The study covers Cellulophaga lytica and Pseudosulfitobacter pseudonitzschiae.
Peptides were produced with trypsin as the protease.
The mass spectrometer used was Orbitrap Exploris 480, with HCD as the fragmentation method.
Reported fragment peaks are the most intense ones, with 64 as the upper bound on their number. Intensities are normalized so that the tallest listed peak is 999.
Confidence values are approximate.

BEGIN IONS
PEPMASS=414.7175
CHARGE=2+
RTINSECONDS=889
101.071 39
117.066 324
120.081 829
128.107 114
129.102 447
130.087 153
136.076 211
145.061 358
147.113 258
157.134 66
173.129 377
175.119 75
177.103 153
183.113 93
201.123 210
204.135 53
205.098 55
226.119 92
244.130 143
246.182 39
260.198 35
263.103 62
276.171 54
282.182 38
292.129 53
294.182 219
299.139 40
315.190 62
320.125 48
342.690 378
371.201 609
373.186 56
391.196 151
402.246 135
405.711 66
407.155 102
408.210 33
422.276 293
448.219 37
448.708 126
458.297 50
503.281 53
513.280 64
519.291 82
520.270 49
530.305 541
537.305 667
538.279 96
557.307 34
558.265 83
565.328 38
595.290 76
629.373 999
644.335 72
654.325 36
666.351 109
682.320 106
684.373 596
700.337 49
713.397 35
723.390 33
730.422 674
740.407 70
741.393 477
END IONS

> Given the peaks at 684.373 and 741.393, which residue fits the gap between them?
The spacing of 57.020 matches glycine (G), whose residue mass is 57.021.

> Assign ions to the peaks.
120.08 is Imm-F | 537.31 is y4 | 371.20 is y6 2+ | 684.37 is y5 | 741.39 is y6 | 129.10 is y1-H2O | 342.69 is y5 2+ | 145.06 is b2 | 117.07 is a2 | 422.28 is y3 | 147.11 is y1 | 294.18 is y2 | 130.09 is y1-NH3 | 177.10 is internal-GF-CO | 391.20 is internal-FDK | 244.13 is internal-DK | 682.32 is b6 | 407.16 is b4 | 519.29 is y4-H2O | 405.71 is precursor-H2O 2+ | 263.10 is internal-FD | 205.10 is internal-GF | 276.17 is y2-H2O | 292.13 is b3 | 320.13 is internal-GFD | 448.22 is internal-GFDK | 654.33 is a6 | 723.39 is y6-H2O

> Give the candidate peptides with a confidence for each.
SGFDKFK
Posterior probability: 99%
Apparently also in the isolation window: VTVQNLR, 2+, precursor 415.25. Ions: 175.12 is y1 | 201.12 is b2 | 402.25 is y3 | 530.31 is y4 | 629.37 is y5 | 730.42 is y6